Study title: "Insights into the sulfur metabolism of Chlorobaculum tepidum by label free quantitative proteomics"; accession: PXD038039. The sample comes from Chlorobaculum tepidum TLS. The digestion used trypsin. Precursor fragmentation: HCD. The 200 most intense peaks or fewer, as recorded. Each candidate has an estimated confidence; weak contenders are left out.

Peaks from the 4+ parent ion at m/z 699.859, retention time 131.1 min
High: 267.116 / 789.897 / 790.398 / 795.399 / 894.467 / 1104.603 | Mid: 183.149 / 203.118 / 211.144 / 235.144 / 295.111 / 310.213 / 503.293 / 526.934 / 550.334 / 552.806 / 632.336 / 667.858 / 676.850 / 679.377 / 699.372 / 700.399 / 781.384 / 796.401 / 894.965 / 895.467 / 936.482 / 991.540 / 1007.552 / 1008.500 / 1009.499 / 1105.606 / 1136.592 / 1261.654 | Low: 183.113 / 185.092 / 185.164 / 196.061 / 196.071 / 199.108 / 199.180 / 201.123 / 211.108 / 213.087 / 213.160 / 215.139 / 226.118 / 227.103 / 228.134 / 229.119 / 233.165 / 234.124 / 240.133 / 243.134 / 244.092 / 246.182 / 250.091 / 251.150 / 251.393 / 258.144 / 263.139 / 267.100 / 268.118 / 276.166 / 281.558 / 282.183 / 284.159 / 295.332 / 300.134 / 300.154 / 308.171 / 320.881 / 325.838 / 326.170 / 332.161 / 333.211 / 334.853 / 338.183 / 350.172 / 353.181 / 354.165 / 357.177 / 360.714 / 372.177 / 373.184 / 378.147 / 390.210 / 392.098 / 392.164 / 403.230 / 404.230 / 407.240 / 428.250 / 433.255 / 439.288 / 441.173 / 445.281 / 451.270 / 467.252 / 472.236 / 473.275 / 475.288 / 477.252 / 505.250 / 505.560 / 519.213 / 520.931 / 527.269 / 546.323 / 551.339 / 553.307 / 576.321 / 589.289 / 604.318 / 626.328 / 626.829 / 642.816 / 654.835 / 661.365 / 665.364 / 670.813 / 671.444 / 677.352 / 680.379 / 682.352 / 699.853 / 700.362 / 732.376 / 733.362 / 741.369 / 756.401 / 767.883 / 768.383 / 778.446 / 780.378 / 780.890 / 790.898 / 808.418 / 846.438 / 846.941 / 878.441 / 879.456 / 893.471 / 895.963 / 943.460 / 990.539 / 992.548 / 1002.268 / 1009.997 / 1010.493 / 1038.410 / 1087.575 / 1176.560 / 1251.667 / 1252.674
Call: IHSLVEVDDPLPETPRHELTDVER
Chance of being right: 0.99
Molecular formula: C121H194N34O42 | Theoretical neutral mass: 2795.4090 Da | Share of listed intensity explained: 23% | Bond coverage: 14 of 23 | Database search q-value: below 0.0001 | Protein's organism: Chlorobaculum tepidum | Stretches of unproven order: I1-H2, P15-D21, V22-R24
Annotation:
251.150,b2+
326.170,int(DPL)
338.183,b3+
403.230,y3+
404.230,y3+ M+1
433.255,b4-H2O+
451.270,b4+
526.934,y13+++
527.269,y13+++ M+1
550.334,b5+
551.339,b5+ M+1
626.328,y10++
626.829,y10++ M+1
661.365,b6-H2O+
676.850,y11++
677.352,y11++ M+1
679.377,b6+
680.379,b6+ M+1
741.369,y12++
778.446,b7+
780.890,y13-H2O++
781.384,y13-NH3++
789.897,y13++
790.398,y13++ M+1
790.898,y13++ M+2
846.438,y14++
846.941,y14++ M+1
893.471,b8+
1008.500,b9+
1009.499,b9+ M+1